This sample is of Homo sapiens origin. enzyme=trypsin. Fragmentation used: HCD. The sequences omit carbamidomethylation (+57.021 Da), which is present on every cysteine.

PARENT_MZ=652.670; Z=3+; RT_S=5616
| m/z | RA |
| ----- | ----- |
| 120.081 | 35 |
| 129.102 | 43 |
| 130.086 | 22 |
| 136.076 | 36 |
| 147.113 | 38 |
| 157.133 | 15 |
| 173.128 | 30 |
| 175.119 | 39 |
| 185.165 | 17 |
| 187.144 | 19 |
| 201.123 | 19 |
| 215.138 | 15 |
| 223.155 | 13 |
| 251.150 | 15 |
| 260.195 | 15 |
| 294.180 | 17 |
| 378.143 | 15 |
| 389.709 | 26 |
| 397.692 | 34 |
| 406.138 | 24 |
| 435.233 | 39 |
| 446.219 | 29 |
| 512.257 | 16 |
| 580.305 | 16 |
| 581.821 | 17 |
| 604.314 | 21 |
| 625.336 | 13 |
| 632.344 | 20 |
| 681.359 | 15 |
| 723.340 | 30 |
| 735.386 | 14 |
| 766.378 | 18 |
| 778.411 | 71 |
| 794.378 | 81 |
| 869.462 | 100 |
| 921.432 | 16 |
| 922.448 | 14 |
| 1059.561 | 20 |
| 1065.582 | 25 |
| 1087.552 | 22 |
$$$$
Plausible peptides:
- RPPENEAPPVPFLHAQ[Deamidated]R (confidence 0.90)
Modified residues: deamidation on Q16
Intensity explained: 52%
Organism: Homo sapiens
Measured neutral mass: 1954.988 Da
Stretches of unproven order: R1-E6, P9-V10, P11-F12, H14-Q16
Fragment assignments: 175.119 = y1, 512.257 = y4, 625.336 = y5, 869.462 = y7, 435.233 = y7 2+, 1065.582 = y9, 581.821 = y10 2+, 723.340 = b6, 794.378 = b7, 397.692 = b7 2+, 446.219 = b8 2+, 1087.552 = b10, 766.378 = a7, 1059.561 = a10, 223.155 = LH-CO internal, 251.150 = LH internal, 294.180 = PPV internal, 120.081 = immonium F